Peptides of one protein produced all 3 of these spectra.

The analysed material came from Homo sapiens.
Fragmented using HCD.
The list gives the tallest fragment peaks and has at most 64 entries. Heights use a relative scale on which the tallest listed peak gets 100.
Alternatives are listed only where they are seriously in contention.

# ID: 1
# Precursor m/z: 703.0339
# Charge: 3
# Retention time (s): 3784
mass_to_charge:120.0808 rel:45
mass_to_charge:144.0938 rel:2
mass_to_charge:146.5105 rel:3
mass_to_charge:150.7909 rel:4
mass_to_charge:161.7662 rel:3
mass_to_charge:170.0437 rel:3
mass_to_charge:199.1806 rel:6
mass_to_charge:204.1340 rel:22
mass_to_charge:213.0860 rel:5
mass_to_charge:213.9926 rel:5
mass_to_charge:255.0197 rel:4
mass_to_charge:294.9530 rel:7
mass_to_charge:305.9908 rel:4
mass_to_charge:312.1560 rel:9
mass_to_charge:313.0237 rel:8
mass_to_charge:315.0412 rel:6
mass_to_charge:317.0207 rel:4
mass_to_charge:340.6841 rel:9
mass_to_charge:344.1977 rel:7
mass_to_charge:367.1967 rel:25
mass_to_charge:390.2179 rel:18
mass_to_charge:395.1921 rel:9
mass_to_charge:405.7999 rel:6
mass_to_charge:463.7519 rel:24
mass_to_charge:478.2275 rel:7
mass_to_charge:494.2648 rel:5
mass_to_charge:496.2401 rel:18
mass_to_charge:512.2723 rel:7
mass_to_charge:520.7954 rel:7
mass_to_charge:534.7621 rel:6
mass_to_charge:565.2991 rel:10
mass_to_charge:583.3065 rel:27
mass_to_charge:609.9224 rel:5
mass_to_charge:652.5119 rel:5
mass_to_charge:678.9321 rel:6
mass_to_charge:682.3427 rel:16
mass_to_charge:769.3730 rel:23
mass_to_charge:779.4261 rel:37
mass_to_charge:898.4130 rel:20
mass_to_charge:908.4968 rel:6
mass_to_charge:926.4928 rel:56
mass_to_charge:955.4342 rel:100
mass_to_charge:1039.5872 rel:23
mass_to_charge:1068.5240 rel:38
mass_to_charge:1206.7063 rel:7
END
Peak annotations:
204.1340,y2 +GK
367.1967,y3 +Y
496.2401,y4 +E
682.3427,y6 +SV
769.3730,y7 +S
898.4130,y8 +E
955.4342,y9 +G
478.2275,y9^2
1068.5240,y10 +L
534.7621,y10^2
213.0860,b2 +PD
312.1560,b3 +V
512.2723,b5 +TV
583.3065,b6 +A
779.4261,b8 +PV
926.4928,b9 +F
1039.5872,b10 +L
395.1921,b4-H2O
494.2648,b5-H2O
565.2991,b6-H2O
908.4968,b9-H2O
344.1977,int(PVF)
120.0808,immonium F
Peptide matches:
* PDVTVAPVFLLGESSVEYGK (confidence 99%)

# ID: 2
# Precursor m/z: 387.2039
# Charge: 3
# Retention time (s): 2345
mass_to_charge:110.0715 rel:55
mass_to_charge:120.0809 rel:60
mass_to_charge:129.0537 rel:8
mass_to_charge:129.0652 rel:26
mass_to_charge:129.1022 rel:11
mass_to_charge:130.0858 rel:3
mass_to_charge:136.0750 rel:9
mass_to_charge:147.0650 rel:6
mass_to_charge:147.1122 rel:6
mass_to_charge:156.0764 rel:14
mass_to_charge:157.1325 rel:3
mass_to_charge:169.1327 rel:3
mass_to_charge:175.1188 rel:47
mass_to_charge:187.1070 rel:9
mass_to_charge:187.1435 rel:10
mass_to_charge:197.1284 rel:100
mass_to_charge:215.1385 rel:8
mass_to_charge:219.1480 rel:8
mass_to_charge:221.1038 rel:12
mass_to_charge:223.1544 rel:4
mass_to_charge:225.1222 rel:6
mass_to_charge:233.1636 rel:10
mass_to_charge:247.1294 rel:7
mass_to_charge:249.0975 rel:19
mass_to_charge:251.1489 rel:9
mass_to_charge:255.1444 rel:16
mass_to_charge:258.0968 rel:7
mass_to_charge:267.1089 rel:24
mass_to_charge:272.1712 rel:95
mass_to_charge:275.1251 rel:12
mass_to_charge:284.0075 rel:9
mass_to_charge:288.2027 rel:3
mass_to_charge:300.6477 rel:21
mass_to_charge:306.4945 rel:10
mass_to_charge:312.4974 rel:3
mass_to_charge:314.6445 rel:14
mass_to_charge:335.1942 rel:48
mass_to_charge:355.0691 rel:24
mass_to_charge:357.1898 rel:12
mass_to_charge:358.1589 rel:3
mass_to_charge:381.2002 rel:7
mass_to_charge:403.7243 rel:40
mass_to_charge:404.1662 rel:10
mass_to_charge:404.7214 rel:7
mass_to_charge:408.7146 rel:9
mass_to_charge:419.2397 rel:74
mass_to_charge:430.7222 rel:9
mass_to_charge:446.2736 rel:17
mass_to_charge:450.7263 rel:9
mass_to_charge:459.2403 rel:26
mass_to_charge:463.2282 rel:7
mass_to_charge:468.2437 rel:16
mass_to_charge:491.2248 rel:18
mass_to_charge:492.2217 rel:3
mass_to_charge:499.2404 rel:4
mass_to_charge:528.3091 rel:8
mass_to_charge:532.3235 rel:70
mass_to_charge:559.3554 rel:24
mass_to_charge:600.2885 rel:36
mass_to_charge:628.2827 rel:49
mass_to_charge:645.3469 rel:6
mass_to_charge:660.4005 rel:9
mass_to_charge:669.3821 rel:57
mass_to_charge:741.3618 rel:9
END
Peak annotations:
175.1188,y1 +R
272.1712,y2 +P
419.2397,y3 +F
532.3235,y4 +L
669.3821,y5 +H
335.1942,y5^2
403.7243,y6^2 +H
468.2437,y7^2 +E
312.4974,y7^3
225.1222,b2 +(-17.03)-QI
491.2248,b4 +EH
628.2827,b5 +H
314.6445,b5^2
741.3618,b6 +L
255.1444,y2-NH3
459.2403,y7-H2O^2
197.1284,a2
463.2282,a4
600.2885,a5
381.2002,parent-H2O^3
223.1544,int(HL-CO)
247.1294,int(HH-CO)
249.0975,int(EH-H2O)
251.1489,int(HL)
267.1089,int(EH)
275.1251,int(HH)
404.1662,int(EHH)
110.0715,immonium H
120.0809,immonium F
Peptide matches:
* (-17.03)-QIEHHLFPR (confidence 99%)

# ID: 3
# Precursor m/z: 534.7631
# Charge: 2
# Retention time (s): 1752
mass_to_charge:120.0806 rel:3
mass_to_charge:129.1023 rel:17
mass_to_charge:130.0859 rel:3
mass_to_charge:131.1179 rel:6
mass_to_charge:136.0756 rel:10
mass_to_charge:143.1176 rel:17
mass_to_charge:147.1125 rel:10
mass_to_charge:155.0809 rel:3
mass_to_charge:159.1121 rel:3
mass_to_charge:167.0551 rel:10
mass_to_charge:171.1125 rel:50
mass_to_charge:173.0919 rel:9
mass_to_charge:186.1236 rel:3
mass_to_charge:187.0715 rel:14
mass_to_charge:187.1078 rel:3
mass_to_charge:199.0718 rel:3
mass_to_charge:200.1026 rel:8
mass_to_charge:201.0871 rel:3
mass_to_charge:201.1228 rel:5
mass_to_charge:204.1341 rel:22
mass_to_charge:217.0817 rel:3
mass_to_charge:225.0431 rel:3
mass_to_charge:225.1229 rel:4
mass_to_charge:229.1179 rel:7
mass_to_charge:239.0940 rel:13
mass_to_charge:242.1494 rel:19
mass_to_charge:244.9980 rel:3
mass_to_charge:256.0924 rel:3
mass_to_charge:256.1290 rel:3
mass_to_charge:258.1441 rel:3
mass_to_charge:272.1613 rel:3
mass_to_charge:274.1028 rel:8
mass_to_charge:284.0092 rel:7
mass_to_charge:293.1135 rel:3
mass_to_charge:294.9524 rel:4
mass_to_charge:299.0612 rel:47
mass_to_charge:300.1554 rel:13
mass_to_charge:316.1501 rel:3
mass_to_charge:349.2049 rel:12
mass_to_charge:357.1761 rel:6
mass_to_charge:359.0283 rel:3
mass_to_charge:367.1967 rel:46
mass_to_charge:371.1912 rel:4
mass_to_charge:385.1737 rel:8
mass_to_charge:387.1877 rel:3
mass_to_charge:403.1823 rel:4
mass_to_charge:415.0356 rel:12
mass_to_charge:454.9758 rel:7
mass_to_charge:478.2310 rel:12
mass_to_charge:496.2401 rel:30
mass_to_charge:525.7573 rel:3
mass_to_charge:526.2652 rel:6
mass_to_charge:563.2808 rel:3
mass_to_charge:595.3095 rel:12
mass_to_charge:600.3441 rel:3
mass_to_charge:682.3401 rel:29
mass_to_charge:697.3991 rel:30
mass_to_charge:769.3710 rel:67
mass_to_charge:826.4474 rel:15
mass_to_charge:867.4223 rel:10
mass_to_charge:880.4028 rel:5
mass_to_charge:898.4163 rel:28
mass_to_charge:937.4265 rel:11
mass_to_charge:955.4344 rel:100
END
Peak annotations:
147.1125,y1 +K
204.1341,y2 +G
367.1967,y3 +Y
496.2401,y4 +E
595.3095,y5 +V
682.3401,y6 +S
769.3710,y7 +S
898.4163,y8 +E
955.4344,y9 +G
171.1125,b2 +LG
300.1554,b3 +E
387.1877,b4 +S
129.1023,y1-H2O
130.0859,y1-NH3
186.1236,y2-H2O
187.1078,y2-NH3
478.2310,y4-H2O
880.4028,y8-H2O
937.4265,y9-H2O
143.1176,a2
272.1613,a3
525.7573,parent-H2O^2
187.0715,int(GE)
199.0718,int(ES-H2O)
201.1228,int(VE-CO)
217.0817,int(ES)
229.1179,int(VE)
256.0924,int(GES-H2O)
274.1028,int(GES)
293.1135,int(EY)
316.1501,int(SVE)
403.1823,int(ESSV)
136.0756,immonium Y
Peptide matches:
* LGESSVEYGK (confidence 99%)

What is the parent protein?
Fatty acid desaturase 3 (FADS3, Q9Y5Q0).

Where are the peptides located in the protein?
PDVTVAPVFLLGESSVEYGK (233-252), LGESSVEYGK (243-252), QIEHHLFPR (383-391).

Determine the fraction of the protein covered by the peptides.
They account for 29 of the protein's 445 residues (7%).